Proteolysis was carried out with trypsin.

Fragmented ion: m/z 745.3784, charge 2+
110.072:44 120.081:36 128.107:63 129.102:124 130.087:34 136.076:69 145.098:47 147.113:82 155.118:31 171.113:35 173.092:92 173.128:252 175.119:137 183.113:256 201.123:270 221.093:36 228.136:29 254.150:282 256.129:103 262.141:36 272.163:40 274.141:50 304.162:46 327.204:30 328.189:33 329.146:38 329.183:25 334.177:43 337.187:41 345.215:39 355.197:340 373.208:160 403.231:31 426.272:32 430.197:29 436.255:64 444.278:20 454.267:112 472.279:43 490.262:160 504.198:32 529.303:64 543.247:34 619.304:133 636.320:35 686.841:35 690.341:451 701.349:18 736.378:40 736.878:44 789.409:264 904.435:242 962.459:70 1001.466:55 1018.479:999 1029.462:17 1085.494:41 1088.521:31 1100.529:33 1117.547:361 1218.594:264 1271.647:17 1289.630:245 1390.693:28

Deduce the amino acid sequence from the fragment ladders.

The precursor at m/z 745.3784, charge 2+, has a neutral mass of 1488.742 Da.

The y series goes from the C-terminus, and its starting value is water plus a proton (19.018):
y1 175.119: +156.101 = R
y2 304.162: +129.043 = E
y3 403.231: +99.069 = V
y4 490.262: +87.031 = S
y5 619.304: +129.042 = E
y6 690.341: +71.037 = A
y7 789.409: +99.068 = V
y8 904.435: +115.026 = D
y9 1018.479: +114.044 = N
y10 1117.547: +99.068 = V
y11 1218.594: +101.047 = T
y12 1289.630: +71.036 = A
Mass difference, last y ion to MH+: 200.12 = maybe L/I + S, or T + V; order not shown

b ladder, read from the N-terminal end, beginning with a proton (1.007):
b2 201.123: +200.116 = maybe L/I + S, or T + V; order not shown
b3 272.163: +71.040 = A
b4 373.208: +101.045 = T
b5 472.279: +99.071 = V
b7 701.349: +229.070 = maybe D + N; order not shown

Combined: (200.116 Da)ATVNDVAESVER. These steps give only the mass of each gap.

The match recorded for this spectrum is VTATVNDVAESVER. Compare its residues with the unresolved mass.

200.116: VT, 200.116 by calculation
The whole peptide comes to 1488.742 Da, against 1488.742 measured.

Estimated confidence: very high
Explained peaks: 175.119 [y1] | 304.162 [y2] | 403.231 [y3] | 490.262 [y4] | 619.304 [y5] | 690.341 [y6] | 789.409 [y7] | 904.435 [y8] | 1018.479 [y9] | 1117.547 [y10] | 1218.594 [y11] | 1289.630 [y12] | 201.123 [b2] | 272.163 [b3] | 373.208 [b4] | 472.279 [b5] | 701.349 [b7] | 1100.529 [y10-NH3] | 636.320 [y12-H2O++] | 686.841 [y13-H2O++] | 183.113 [b2-H2O] | 254.150 [b3-H2O] | 355.197 [b4-H2O] | 454.267 [b5-H2O] | 173.128 [a2] | 345.215 [a4] | 444.278 [a5] | 736.378 [precursor-H2O++] | 145.098 [TA-CO internal] | 171.113 [VA internal] | 173.092 [TA internal] | 256.129 [TAT-H2O internal] | 274.141 [TAT internal] | 329.146 [VND internal] | 736.878 [precursor-H2O++ isotope]